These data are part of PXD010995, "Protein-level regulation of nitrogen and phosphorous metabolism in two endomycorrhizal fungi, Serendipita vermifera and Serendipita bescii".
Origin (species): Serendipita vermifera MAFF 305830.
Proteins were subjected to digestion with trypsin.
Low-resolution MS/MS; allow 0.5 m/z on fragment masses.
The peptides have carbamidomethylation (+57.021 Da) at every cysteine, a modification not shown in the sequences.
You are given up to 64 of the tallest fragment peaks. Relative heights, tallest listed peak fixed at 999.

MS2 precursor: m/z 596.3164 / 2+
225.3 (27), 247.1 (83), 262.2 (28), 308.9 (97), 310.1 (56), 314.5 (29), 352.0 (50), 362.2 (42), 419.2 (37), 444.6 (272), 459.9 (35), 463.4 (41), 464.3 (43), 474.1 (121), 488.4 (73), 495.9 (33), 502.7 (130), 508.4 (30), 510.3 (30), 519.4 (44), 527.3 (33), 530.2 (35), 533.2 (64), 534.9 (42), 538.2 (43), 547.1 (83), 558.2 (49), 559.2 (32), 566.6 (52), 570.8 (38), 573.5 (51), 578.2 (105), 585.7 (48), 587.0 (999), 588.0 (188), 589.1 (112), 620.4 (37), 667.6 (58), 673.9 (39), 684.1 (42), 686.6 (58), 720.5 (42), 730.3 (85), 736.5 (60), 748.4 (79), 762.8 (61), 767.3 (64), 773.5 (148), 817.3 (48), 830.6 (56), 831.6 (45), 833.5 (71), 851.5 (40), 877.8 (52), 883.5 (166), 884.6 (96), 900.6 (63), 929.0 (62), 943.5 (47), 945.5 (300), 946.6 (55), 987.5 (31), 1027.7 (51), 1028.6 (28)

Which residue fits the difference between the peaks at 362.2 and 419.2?
The distance between the peaks is 57.0, which fits the residue mass of glycine (G), 57.0.

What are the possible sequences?
FVDGSLEPSIK
Estimated confidence: high
Next best: none in contention

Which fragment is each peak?
247.1,b2
362.2,b3
419.2,b4
444.6,y4
488.4,b5-18
587.0,precursor-18^2
730.3,b7-18
748.4,b7
773.5,y7
830.6,y8
945.5,y9
946.6,y9+i

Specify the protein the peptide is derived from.
Protein disulfide-isomerase (M408DRAFT_207741, A0A0C2X8F7), residues 341 to 351.

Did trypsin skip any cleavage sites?
Missed sites: 0.

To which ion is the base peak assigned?
The peak at m/z 587.0 comes from precursor-18^2, that is, the whole peptide after loss of water.